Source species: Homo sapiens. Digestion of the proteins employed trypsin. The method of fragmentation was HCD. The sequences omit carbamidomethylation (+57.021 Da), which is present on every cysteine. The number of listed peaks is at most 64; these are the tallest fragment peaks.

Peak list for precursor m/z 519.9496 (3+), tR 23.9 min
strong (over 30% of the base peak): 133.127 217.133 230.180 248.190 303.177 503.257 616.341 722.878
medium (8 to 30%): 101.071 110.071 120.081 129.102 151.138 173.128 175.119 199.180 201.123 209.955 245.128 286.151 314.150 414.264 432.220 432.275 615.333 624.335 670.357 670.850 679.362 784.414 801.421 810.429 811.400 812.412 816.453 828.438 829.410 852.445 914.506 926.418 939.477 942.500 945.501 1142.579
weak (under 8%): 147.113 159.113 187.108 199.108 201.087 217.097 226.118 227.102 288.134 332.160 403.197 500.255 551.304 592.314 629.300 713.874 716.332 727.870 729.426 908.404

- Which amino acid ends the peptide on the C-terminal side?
  It is arginine (R).

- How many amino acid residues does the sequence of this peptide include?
  Residues: 13.

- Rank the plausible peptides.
  LSQQRESLLAEQR, probability 0.99

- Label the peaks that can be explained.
  101.071 -> imm(Q), 173.128 -> a2, 175.119 -> y1, 201.087 -> AE internal, 201.123 -> b2, 286.151 -> y2-17, 303.177 -> y2, 432.220 -> y3, 500.255 -> SQQR internal, 503.257 -> y4, 551.304 -> y9^2+, 615.333 -> y10^2+, 616.341 -> y5, 670.357 -> y11-18^2+, 670.850 -> y11-17^2+, 679.362 -> y11^2+, 713.874 -> y12-18^2+, 722.878 -> y12^2+, 729.426 -> y6, 801.421 -> a7, 811.400 -> b7-18, 816.453 -> y7, 829.410 -> b7, 914.506 -> a8, 942.500 -> b8, 945.501 -> y8

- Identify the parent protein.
  Nucleoprotein TPR (TPR, P12270), residues 798 to 810.